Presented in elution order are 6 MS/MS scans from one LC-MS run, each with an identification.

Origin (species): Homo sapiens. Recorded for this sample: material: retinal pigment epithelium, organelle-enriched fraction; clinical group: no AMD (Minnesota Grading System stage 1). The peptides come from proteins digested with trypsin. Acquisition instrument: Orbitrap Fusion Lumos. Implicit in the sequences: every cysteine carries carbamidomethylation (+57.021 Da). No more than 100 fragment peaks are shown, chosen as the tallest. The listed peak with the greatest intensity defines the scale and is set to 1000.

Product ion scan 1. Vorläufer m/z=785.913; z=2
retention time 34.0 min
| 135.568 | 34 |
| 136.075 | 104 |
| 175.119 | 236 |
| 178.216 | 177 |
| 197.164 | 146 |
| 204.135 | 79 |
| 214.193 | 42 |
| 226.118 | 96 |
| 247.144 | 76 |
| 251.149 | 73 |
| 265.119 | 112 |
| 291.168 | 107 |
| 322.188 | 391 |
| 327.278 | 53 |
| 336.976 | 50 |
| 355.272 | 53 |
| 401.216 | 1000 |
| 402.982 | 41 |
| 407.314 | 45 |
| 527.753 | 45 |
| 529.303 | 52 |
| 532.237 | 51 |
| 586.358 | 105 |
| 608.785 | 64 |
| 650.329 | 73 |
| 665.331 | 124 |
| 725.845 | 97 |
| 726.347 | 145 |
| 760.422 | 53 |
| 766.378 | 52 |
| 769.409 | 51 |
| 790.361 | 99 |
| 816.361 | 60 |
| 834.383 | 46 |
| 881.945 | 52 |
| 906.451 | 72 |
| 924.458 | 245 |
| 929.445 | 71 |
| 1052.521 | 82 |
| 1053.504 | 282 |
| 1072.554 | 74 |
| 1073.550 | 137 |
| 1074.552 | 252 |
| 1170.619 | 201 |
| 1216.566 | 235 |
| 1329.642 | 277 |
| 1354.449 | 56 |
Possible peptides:
1) KILYEGTHLDPER, probability 0.99
Modified residues: none; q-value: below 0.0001; Protein's organism: Homo sapiens
What each peak is: 175.119 is y1; 401.216 is y3; 766.378 is y6; 924.458 is y8; 1053.504 is y9; 1216.566 is y10; 608.785 is y10^2+; 1329.642 is y11; 665.331 is y11^2+; 355.272 is b3; 1170.619 is b10; 906.451 is y8-H2O; 214.193 is a2; 327.278 is a3; 251.149 is HL internal; 136.075 is imm(Y)

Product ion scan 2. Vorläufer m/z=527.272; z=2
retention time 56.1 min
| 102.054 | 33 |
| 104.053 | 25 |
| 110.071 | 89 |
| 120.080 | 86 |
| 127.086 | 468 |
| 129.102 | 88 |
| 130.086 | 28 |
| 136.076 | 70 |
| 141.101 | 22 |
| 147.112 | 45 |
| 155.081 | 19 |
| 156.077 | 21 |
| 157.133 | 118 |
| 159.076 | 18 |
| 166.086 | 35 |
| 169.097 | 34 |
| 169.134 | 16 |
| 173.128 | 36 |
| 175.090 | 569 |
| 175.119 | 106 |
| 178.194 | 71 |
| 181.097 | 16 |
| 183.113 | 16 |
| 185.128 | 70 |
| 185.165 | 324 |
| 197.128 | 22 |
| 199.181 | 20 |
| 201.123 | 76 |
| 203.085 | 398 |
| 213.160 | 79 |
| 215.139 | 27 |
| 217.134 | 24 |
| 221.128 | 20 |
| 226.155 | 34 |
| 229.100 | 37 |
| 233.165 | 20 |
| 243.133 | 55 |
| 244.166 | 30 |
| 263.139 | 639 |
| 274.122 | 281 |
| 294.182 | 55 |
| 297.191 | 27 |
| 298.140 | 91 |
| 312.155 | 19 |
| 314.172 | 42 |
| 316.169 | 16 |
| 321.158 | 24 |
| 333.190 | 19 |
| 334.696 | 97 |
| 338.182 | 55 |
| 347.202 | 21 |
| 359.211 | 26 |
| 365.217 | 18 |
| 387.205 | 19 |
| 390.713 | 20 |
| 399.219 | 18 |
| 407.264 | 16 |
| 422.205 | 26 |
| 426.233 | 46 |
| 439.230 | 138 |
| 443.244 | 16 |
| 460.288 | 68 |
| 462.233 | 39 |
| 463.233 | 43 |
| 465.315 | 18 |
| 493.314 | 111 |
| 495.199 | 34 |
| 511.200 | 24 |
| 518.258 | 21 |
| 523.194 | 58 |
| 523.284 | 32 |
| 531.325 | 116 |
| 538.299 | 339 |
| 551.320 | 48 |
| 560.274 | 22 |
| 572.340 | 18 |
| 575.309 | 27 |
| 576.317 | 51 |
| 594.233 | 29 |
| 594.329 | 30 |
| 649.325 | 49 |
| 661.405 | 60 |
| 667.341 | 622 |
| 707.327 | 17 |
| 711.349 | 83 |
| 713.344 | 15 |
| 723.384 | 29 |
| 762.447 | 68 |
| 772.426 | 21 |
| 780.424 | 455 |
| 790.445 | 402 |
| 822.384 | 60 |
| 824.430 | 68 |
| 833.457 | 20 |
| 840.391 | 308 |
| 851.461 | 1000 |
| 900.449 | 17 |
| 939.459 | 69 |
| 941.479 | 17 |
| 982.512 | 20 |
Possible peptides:
1) LVECGSLFK via the M+1 peak, probability 0.85
2) none of these, probability 0.15
Modified residues: only the fixed ones
What each peak is: 147.112 is y1; 294.182 is y2; 407.264 is y3; 551.320 is y5; 711.349 is y6; 840.391 is y7; 939.459 is y8; 213.160 is b2; 129.102 is y1-H2O; 130.086 is y1-NH3; 822.384 is y7-H2O; 185.165 is a2; 518.258 is precursor-NH3^2+; 102.054 is imm(E); 120.080 is imm(F)

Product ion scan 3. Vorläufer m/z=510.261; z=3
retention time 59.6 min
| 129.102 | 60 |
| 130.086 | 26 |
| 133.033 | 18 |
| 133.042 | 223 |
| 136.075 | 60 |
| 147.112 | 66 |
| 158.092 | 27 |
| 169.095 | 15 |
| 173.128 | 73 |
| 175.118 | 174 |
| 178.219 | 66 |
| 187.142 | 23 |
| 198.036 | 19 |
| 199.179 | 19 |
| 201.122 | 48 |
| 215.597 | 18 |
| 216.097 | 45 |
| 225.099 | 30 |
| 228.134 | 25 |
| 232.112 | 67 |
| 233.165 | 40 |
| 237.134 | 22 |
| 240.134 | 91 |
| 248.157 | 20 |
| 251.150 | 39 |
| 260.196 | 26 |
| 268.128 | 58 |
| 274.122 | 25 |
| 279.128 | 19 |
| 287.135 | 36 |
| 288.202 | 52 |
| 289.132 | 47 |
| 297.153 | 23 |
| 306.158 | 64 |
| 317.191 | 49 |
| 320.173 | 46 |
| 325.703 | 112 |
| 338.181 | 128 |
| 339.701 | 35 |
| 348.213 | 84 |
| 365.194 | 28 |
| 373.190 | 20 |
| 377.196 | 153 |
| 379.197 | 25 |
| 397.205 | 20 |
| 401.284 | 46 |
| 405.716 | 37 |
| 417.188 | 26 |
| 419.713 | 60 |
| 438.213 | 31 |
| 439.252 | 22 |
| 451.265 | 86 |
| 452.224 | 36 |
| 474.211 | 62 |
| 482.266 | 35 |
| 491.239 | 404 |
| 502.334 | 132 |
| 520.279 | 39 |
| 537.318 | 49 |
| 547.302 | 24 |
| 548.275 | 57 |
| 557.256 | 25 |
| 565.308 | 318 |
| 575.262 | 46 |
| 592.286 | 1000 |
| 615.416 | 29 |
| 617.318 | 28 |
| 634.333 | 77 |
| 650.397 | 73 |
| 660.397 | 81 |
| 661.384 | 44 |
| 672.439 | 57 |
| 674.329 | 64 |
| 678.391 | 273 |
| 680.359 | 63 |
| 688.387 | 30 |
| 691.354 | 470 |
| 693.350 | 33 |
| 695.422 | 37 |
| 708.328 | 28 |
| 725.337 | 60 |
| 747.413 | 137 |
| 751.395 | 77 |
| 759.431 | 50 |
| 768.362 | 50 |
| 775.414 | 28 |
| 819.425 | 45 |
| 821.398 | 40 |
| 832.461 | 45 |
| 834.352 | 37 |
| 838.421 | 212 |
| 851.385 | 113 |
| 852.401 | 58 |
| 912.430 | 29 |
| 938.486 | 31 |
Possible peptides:
1) LSHLNLCVTNAMR, probability 0.99
Modified residues: only the fixed ones; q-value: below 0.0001; Protein's organism: Homo sapiens
What each peak is: 175.118 is y1; 306.158 is y2; 377.196 is y3; 491.239 is y4; 592.286 is y5; 691.354 is y6; 851.385 is y7; 201.122 is b2; 338.181 is b3; 451.265 is b4; 565.308 is b5; 678.391 is b6; 339.701 is b6^2+; 838.421 is b7; 419.713 is b7^2+; 158.092 is y1-NH3; 289.132 is y2-NH3; 474.211 is y4-NH3; 575.262 is y5-NH3; 674.329 is y6-NH3; 834.352 is y7-NH3; 417.188 is y7-H2O^2+; 320.173 is b3-H2O; 547.302 is b5-H2O; 548.275 is b5-NH3; 821.398 is b7-NH3; 173.128 is a2; 650.397 is a6; 216.097 is TN internal; 225.099 is SH internal; 228.134 is LN internal; 251.150 is HL internal; 274.122 is LC internal; 287.135 is TNA internal; 365.194 is HLN internal; 373.190 is LCV internal; 452.224 is SHLN internal; 133.042 is imm(C(cam))

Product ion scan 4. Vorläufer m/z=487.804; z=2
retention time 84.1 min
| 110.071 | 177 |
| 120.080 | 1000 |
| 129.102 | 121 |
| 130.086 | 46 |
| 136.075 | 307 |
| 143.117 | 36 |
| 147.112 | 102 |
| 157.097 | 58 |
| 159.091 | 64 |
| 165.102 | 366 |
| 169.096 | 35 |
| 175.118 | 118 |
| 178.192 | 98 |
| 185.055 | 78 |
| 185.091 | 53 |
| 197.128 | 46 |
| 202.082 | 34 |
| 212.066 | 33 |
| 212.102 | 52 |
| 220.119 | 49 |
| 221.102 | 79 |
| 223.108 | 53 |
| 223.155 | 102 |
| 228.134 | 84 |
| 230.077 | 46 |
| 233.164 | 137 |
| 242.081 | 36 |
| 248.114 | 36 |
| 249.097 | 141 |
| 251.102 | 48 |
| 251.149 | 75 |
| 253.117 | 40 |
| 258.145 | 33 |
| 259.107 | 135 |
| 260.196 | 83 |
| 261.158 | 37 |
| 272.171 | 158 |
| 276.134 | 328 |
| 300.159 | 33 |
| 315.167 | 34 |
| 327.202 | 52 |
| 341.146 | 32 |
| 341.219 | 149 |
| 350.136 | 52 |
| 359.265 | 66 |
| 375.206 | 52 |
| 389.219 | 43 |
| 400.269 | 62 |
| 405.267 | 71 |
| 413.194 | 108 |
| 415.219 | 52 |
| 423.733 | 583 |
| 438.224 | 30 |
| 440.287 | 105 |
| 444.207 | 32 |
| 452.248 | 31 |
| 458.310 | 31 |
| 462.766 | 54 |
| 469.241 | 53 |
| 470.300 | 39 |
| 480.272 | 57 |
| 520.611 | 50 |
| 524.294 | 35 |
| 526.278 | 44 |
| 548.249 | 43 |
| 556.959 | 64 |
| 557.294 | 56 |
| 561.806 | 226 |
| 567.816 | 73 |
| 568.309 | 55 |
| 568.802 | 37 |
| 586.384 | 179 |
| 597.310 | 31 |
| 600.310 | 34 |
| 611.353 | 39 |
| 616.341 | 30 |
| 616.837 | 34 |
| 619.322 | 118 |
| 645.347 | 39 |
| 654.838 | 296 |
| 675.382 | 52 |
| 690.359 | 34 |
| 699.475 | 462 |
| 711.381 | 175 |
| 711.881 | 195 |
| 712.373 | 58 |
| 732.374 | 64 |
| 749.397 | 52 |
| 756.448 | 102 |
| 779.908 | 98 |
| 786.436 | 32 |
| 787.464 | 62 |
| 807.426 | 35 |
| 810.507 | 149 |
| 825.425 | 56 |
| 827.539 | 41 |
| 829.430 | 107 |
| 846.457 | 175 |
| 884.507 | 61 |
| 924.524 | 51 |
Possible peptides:
1) FQIVQVLK, probability 0.99
Modified residues: none; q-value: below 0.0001; Protein's organism: Homo sapiens
What each peak is: 147.112 is y1; 260.196 is y2; 359.265 is y3; 699.475 is y6; 827.539 is y7; 276.134 is b2; 389.219 is b3; 616.341 is b5; 129.102 is y1-H2O; 130.086 is y1-NH3; 470.300 is y4-NH3; 810.507 is y7-NH3; 259.107 is b2-NH3; 327.202 is VQV internal; 341.219 is QIV internal; 440.287 is IVQV internal; 120.080 is imm(F)

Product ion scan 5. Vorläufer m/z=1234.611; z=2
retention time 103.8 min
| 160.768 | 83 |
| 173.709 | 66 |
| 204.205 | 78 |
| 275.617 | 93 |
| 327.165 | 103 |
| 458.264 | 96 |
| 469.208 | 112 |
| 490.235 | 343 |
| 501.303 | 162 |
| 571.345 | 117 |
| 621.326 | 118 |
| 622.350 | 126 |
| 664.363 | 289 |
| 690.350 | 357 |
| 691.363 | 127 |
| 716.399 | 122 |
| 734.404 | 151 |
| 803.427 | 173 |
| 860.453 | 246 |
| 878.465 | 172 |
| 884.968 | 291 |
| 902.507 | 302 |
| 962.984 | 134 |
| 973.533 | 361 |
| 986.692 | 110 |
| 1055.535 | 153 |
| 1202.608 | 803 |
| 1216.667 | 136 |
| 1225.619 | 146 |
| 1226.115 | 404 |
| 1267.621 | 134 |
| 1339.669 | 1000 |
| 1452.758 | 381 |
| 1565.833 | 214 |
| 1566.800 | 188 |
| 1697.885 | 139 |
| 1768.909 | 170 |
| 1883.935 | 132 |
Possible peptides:
1) GTAEGAVDAMLLHGQDVITVSNGGR, probability 0.90
Modified residues: none; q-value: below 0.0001; Protein's organism: Homo sapiens
What each peak is: 490.235 is y5; 690.350 is y7; 803.427 is y8; 902.507 is y9; 1202.608 is y12; 1339.669 is y13; 1452.758 is y14; 1565.833 is y15; 1055.535 is y21^2+

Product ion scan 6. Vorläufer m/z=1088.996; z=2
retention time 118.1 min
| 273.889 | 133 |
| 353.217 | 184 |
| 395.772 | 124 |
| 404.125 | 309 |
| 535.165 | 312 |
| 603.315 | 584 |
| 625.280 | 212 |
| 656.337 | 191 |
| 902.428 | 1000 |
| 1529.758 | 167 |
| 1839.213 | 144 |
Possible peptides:
1) CENMITIENGIPSDPLDMK, probability 0.90
Modified residues: only the fixed ones; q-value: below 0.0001; Protein's organism: Homo sapiens
What each peak is: 603.315 is y5; 902.428 is y8; 1529.758 is y14; 404.125 is b3; 535.165 is b4; 625.280 is PSDPLD internal